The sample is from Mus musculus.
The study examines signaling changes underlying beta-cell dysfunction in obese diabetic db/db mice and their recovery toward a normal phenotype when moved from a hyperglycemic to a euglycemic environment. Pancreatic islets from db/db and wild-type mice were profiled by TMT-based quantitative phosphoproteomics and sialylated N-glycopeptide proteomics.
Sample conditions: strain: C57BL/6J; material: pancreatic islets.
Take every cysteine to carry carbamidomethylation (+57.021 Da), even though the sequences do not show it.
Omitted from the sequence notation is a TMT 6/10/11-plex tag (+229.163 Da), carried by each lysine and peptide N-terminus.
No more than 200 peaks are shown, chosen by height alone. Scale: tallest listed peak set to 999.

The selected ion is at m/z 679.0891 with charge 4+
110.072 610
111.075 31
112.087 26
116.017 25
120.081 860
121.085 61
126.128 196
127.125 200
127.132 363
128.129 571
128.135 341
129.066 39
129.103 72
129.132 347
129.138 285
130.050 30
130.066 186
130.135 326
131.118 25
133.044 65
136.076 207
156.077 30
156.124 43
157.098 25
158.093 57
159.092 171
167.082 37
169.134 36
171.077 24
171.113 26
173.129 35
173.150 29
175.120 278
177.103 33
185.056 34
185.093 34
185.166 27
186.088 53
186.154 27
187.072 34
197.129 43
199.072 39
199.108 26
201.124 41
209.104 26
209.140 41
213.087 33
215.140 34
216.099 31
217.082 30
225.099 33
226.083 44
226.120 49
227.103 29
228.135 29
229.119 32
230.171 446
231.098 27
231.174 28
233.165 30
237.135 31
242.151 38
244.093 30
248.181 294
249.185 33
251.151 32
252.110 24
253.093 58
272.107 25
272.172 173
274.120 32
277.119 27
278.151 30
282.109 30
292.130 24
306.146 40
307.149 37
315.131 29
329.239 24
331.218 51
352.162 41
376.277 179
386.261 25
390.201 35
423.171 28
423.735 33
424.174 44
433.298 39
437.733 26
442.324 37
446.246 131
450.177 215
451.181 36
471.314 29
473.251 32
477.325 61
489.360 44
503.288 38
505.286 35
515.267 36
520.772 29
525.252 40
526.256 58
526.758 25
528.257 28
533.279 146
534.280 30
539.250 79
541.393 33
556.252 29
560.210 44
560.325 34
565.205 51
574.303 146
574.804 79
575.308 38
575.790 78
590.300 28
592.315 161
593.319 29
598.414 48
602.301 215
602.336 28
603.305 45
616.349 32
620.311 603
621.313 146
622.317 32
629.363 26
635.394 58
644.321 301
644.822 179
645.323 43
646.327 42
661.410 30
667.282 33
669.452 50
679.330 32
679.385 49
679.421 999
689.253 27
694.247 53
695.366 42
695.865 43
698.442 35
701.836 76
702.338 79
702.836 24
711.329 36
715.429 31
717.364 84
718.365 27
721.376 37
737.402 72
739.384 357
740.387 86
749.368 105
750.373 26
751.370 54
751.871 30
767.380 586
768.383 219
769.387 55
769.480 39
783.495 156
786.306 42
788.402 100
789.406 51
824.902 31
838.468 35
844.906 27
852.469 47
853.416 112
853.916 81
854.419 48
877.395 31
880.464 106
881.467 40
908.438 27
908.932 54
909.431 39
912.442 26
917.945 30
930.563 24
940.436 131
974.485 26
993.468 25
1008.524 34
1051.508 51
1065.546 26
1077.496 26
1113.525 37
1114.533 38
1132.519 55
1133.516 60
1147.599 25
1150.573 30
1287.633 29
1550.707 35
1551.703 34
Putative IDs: {"TN(deam)SSFIQGFVDHVKEDCDR": "confident"}
Modified residues: deamidation on N2 | Formula: C111[13C]8H183N29[15N]2O39S | Monoisotopic mass: 2712.3219 Da | Backbone bonds with an ion: 17 of 18 | Species: Mus musculus | Order not fixed by the main ion series: C17-D18
Labelled peaks:
  110.07 imm. H
  111.08 imm. H 13C
  112.09 imm. R-NH3
  120.08 imm. F
  121.09 imm. F 13C
  126.13 tag reporter
  127.13 tag reporter
  127.13 tag reporter
  128.13 tag reporter
  128.14 tag reporter
  129.13 tag reporter
  129.14 tag reporter
  130.14 tag reporter
  133.04 imm. C(cam)
  158.09 y1-NH3
  175.12 y1
  186.09 internal-QG
  209.14 internal-HV-CO
  217.08 y3-NH3++
  225.10 internal-DH-CO
  230.17 whole tag
  231.17 whole tag 13C
  237.14 internal-HV
  242.15 internal-IQ
  253.09 internal-DH
  331.22 b1
  352.16 internal-VDH
  446.25 b2
  450.18 y3
  451.18 y3 13C
  505.29 a3
  515.27 b3-H2O
  526.26 y6++
  526.76 y6++ 13C
  533.28 b3
  534.28 b3 13C
  565.21 y4
  575.79 y7++
  592.32 a4
  593.32 a4 13C
  602.30 b4-H2O
  602.34 internal-KED
  603.31 b4-H2O 13C
  620.31 b4
  621.31 b4 13C
  622.32 b4 13C2
  644.32 y8++
  644.82 y8++ 13C
  645.32 y8++ 13C2
  694.25 y5
  701.84 y9++
  702.34 y9++ 13C
  702.84 y9++ 13C2
  739.38 a5
  740.39 a5 13C
  749.37 b5-H2O
  750.37 b5-H2O 13C
  751.37 y10++
  751.87 y10++ 13C
  767.38 b5
  768.38 b5 13C
  769.39 b5 13C2
  824.90 y11++
  844.91 y12-NH3++
  852.47 a6
  853.42 y12++
  853.92 y12++ 13C
  854.42 y12++ 13C2
  880.46 b6
  881.47 b6 13C
  908.44 y13-H2O++
  908.93 y13-NH3++
  909.43 y13-NH3++ 13C
  1008.52 b7
  1051.51 y6
  1065.55 b8
  1150.57 y7
  1287.63 y8